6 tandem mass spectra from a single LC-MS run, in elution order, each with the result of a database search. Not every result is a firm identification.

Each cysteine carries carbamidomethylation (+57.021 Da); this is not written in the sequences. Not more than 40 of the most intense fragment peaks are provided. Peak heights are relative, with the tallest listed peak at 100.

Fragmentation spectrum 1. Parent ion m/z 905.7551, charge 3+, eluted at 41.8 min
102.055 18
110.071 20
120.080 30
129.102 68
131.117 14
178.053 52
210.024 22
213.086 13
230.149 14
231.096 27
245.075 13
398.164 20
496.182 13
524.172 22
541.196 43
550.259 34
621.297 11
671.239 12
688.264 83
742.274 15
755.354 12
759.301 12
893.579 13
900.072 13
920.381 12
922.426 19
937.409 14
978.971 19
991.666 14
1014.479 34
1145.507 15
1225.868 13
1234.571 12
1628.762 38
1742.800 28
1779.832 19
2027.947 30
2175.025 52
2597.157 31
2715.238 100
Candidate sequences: {"[-17.0265]-QNSNNFALTNPEKSIHQESDTKET": "90%"}
Protein's organism: Mus musculus
Labelled peaks:
937.409: y(8)
1628.762: y(14)
1742.800: y(15) +N
922.426: y(16)^2 +T
978.971: y(17)^2 +L
2027.947: y(18) +A
1014.479: y(18)^2
2175.025: y(19) +F
541.196: b(5)
688.264: b(6) +F
759.301: b(7) +A
102.055: y(1)-18
231.096: y(2)-18
920.381: y(8)-17
524.172: b(5)-17
671.239: b(6)-17
742.274: b(7)-17
900.072: precursor-17^3
2715.238: precursor
230.149: int TK
110.071: imm H
120.080: imm F

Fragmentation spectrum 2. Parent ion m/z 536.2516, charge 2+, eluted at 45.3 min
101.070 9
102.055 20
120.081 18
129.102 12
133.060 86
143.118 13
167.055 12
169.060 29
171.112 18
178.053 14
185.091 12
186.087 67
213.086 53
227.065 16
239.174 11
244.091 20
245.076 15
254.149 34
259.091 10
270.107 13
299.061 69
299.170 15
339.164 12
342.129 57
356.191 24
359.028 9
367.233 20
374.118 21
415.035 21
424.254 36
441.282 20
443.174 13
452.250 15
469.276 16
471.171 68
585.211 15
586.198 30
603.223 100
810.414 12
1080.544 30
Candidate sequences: {"GQLGLPDEEN": "98%"}
Protein's organism: Mus musculus
Labelled peaks:
133.060: y(1) +N
603.223: y(5)
186.087: b(2) +GQ
299.170: b(3) +L
356.191: b(4) +G
469.276: b(5) +L
244.091: y(2)-18
245.076: y(2)-17
374.118: y(3)-17
585.211: y(5)-18
586.198: y(5)-17
169.060: b(2)-17
339.164: b(4)-17
452.250: b(5)-17
441.282: a(5)
143.118: int LG-28
171.112: int LG
185.091: int PD-28
213.086: int PD
259.091: int EE
342.129: int PDE
471.171: int PDEE
101.070: imm Q
102.055: imm E

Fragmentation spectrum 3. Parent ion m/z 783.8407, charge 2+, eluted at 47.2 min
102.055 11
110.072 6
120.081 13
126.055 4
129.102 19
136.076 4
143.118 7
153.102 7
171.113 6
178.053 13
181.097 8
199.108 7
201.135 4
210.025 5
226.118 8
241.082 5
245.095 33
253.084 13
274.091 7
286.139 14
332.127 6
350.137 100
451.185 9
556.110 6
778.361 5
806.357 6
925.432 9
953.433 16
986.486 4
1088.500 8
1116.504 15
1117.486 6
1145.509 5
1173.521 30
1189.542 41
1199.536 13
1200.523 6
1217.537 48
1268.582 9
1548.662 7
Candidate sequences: {"VCGERGFFYTPM[+15.9949]S": "90%"}
Protein's organism: Mus musculus
Labelled peaks:
253.084: y(2) +M[+15.9949]S
350.137: y(3) +P
451.185: y(4) +T
806.357: b(7)
953.433: b(8) +F
1116.504: b(9) +Y
1217.537: b(10) +T
286.139: y(3)-64
332.127: y(3)-18
1199.536: b(10)-18
1200.523: b(10)-17
778.361: a(7)
925.432: a(8)
1088.500: a(9)
1189.542: a(10)
171.113: int TP-28
181.097: int TP-18
199.108: int TP
245.095: int PM[+15.9949]
102.055: imm E
120.081: imm F
136.076: imm Y

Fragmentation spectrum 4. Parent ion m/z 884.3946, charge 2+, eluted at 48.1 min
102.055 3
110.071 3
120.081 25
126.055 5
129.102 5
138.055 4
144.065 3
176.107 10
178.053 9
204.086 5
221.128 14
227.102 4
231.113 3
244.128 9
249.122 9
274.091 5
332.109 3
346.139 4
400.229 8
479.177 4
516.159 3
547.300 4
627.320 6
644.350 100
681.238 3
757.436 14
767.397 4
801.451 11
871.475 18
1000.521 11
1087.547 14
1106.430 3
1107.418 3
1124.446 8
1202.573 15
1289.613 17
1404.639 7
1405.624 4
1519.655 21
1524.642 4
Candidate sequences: {"FTDDSDSENLPFRPE-[-0.9840]": "99%"}
Protein's organism: Mus musculus
Labelled peaks:
244.128: y(2) +PE-[-0.9840]
400.229: y(3) +R
547.300: y(4) +F
644.350: y(5) +P
757.436: y(6) +L
871.475: y(7) +N
1000.521: y(8) +E
1087.547: y(9) +S
1202.573: y(10) +D
1289.613: y(11) +S
1404.639: y(12) +D
1519.655: y(13) +D
249.122: b(2) +FT
479.177: b(4) +DD
681.238: b(6) +SD
1124.446: b(10)
1524.642: b(13) +PFR
627.320: y(5)-17
231.113: b(2)-18
346.139: b(3)-18
1106.430: b(10)-18
1107.418: b(10)-17
221.128: a(2)
332.109: int TDD
102.055: imm E
120.081: imm F

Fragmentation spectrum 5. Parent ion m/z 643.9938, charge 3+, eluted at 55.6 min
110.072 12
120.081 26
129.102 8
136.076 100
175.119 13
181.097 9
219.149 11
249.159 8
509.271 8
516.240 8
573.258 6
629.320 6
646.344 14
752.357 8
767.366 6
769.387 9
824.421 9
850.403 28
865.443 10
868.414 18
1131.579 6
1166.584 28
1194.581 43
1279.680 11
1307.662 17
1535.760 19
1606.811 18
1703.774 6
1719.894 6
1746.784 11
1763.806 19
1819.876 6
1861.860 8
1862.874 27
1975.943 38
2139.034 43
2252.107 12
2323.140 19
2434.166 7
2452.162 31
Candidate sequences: {"SSNNLGPVLPPTNVGSNTY-[-0.9840]": "60%"}
Labelled peaks:
181.097: y(1) +Y-[-0.9840]
516.240: b(5)
573.258: b(6) +G
769.387: b(8) +PV
752.357: b(8)-17
865.443: b(9)-17
509.271: int PPTNV
136.076: imm Y

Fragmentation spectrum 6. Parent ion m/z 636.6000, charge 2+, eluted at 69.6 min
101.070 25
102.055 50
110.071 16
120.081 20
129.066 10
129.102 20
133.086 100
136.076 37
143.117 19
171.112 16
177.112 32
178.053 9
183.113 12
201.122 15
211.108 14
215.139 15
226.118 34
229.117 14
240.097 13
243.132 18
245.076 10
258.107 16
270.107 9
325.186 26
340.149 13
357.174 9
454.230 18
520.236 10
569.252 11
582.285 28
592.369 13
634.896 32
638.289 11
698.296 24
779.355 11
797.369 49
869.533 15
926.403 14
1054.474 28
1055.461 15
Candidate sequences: no confident match

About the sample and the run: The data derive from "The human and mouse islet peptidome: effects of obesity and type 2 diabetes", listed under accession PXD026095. Species listed for the study: Homo sapiens and Mus musculus. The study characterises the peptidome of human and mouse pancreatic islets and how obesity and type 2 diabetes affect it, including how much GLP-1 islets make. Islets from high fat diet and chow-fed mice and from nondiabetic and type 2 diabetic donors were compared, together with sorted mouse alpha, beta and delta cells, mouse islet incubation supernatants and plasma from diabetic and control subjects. Digestion: none; peptides measured without protease treatment. Instrument | Q Exactive.